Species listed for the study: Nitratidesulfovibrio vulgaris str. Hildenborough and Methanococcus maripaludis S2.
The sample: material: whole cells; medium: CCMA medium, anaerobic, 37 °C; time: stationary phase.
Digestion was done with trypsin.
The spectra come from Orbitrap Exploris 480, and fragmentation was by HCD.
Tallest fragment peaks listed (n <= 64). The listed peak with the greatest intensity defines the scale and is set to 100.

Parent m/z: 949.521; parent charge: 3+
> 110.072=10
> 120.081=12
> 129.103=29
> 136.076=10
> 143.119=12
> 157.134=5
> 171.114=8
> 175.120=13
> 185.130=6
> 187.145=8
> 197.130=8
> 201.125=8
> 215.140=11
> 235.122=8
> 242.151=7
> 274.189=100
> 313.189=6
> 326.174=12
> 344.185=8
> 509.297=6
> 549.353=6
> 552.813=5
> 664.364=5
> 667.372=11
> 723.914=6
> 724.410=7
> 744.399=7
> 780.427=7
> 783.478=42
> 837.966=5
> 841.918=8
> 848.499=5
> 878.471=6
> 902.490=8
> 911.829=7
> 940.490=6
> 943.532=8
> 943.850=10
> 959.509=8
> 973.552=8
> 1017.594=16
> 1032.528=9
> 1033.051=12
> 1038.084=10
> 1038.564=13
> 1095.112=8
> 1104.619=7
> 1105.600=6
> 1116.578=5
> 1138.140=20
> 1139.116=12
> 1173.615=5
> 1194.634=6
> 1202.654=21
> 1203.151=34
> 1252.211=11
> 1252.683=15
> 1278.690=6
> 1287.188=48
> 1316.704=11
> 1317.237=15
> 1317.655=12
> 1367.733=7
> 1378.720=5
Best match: ITEVESLESTLREALASPHPAIIDVR
Est. probability: 0.90
Modified residues: none
Formula: C124H208N34O42
Bond coverage: 14 of 25
From protein: Acetolactate synthase (ilvB-2, Q3V892)
Protein's organism: Nitratidesulfovibrio vulgaris
Precursor neutral mass: 2845.541 Da
Residues whose order the peaks leave open: S6-L7, S9-E13, A14-A16, P18-H19, P20-A21, I22-D24
Assignments: 175.12: y1, 274.19: y2, 783.48: y7, 1017.59: y9, 509.30: y9++, 1104.62: y10, 552.81: y10++, 973.55: y18++, 1038.08: y19++, 1138.14: y21++, 1202.65: y22++, 1252.21: y23++, 1316.70: y24++, 911.83: y25+++, 215.14: b2, 344.19: b3, 744.40: b13++, 1032.53: b19++, 1116.58: b21++, 1287.19: b24++, 197.13: b2-H2O, 326.17: b3-H2O, 1278.69: b24-NH3++, 187.15: a2, 943.53: prec-H2O+++, 943.85: prec-NH3+++, 157.13: int. AL-CO, 185.13: int. AL, 201.13: int. SL, 235.12: int. PH, 110.07: imm. H, 1203.15: y22++ iso1